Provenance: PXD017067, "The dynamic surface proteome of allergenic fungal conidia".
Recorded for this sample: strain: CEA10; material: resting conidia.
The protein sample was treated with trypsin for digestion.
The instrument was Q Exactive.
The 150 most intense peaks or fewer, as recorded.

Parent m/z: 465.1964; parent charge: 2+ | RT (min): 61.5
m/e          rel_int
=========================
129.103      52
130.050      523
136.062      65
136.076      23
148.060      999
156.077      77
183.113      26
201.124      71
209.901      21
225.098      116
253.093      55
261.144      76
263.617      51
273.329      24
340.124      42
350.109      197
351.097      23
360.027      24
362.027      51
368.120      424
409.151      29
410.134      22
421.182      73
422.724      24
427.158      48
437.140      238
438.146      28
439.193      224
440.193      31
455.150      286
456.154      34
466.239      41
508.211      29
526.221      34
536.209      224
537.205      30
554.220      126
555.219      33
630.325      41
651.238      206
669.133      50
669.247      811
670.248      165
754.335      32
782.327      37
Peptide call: DDHSVDIE
ID confidence: 99%
Calculated mass: 928.3774 Da
Precursor error: +0.9 ppm
Bonds covered: 5 of 7
Source protein: GPI anchored protein, putative (AFUA_4G09600, Q4WPK6)
Position in protein: 307-314
Specificity: one end was not made by the enzyme
Residues whose order the peaks leave open: D1-H3
Ions assigned: y1 = 148.060, y2 = 261.144, b3 = 368.120, b4 = 455.150, b5 = 554.220, b6 = 669.247, b7 = 782.327, y1-H2O = 130.050, b3-H2O = 350.109, b4-H2O = 437.140, b5-H2O = 536.209, b6-H2O = 651.238, a3 = 340.124, a4 = 427.158, a5 = 526.221, a7 = 754.335, internal HS = 225.098, internal DH = 253.093, internal DHSV = 439.193, b4-H2O isotope = 438.146, internal DHSV isotope = 440.193, b4 isotope = 456.154, b5 isotope = 555.219, b6 isotope = 670.248